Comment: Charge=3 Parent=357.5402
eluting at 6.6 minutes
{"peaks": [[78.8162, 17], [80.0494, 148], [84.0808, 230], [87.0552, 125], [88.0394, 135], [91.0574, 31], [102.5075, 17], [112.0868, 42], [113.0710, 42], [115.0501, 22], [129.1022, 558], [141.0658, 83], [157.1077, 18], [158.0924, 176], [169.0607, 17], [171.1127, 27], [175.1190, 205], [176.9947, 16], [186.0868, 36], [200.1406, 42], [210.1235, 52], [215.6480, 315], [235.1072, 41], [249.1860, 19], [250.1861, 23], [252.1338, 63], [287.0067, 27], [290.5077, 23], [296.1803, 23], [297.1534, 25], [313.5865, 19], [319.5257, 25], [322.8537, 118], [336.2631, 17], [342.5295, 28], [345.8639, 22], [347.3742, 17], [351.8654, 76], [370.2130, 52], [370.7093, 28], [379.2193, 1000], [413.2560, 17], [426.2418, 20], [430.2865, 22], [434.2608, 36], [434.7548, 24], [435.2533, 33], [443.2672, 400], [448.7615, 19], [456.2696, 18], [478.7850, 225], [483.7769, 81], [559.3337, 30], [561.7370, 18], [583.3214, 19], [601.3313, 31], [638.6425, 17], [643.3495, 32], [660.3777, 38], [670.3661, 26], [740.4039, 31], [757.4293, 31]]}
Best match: NAKPTEVRR
Reliability: confident, 99%
Mods: none
Calculated mass: 1069.5992 Da
Intensity explained: 63%
Bonds covered: 7 of 8
Measured neutral mass: 1069.599 Da
Assignments: 84.0808 imm. K-NH3 | 87.0552 a1 | 112.0868 imm. R-NH3 | 157.1077 y1-H2O | 158.0924 a2 | 169.0607 b2-NH3 | 175.1190 y1 | 186.0868 b2 | 200.1406 int(AK) | 215.6480 y3(2+) | 297.1534 b3-NH3 | 319.5257 y8(3+) | 351.8654 precursor-NH3(3+) | 370.2130 y6-H2O(2+) | 370.7093 y6-NH3(2+) | 379.2193 y6(2+) | 430.2865 y3 | 434.2608 y7-H2O(2+) | 434.7548 y7-NH3(2+) | 443.2672 y7(2+) | 478.7850 y8(2+) | 559.3337 y4 | 583.3214 int(PTEVR) | 643.3495 y5-NH3 | 660.3777 y5 | 757.4293 y6

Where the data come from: The study sought Arabidopsis apoplastic proteases that cleave bacterial flagellin at the C-terminus of the flg22 epitope. Proteins secreted into submerged culture medium were separated by native two-dimensional electrophoresis, active gel pieces were found with a fluorescence-quenching substrate and identified by in-gel digestion proteomics. Flagellin digests made with medium from wild-type and subtilase mutant plants were compared, and the leaf apoplast proteome was compared with the submerged culture medium proteome. Conditions of this sample: organism: Arabidopsis thaliana; strain: Columbia; material: native 2D gel piece of submerged culture medium; genotype: wild type; medium: B5 liquid medium with 1% sucrose; extract: in-gel Lys-C/trypsin digest. Enzyme: trypsin. Fragmentation: HCD; instrument: Q Exactive.